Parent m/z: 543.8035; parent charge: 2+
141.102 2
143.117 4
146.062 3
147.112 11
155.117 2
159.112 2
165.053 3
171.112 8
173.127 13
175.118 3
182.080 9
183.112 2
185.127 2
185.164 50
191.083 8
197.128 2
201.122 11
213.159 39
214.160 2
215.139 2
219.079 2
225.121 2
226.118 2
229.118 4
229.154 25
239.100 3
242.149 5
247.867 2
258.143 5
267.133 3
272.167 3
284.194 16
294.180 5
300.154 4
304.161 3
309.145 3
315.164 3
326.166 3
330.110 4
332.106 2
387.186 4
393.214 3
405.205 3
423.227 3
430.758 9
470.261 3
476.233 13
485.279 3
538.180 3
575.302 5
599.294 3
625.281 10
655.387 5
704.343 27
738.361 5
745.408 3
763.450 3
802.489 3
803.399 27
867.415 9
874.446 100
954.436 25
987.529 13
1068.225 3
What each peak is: {"y8": 874.45, "a2": 185.16, "b2": 213.16, "y6": 704.34, "y7": 803.40, "b3": 284.19, "y4": 476.23, "y9": 987.53, "y1": 147.11, "internal VE-CO": 201.12, "internal AV": 171.11, "y5": 575.30, "y2-H2O": 258.14, "internal AV-CO": 143.12, "internal VE": 229.12, "internal AVE": 300.15, "y3-H2O": 387.19, "internal LA": 185.13, "b2 M+1": 214.16}
Candidates, best first: {"VLAVEVAEEK": "99%"}
Formula: C48H83N11O17
Precursor error: -4.0 ppm
Intensity explained: 62%
Bonds covered: 7 of 9
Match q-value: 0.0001
Taxon: Homo sapiens
Observed mass: 1085.592 Da
Cleavage: one end was not made by the enzyme
Residues whose order the peaks leave open: A7-E9

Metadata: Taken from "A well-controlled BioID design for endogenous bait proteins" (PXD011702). The sample analysed here came from Homo sapiens. Recorded for this sample: strain: HCT116; material: cells; treatment: doxorubicin and biotin; dose: doxorubicin 1 µM; biotin 50 µM; time: 24 h; medium: McCoy's 5A with dialyzed FBS; extract: streptavidin enrichment of biotinylated proteins. Cleaved with trypsin. What were the spectra measured on? Q Exactive. These are deconvoluted peaks, so an ion of higher charge, the precursor included, can appear at its 1+ m/z.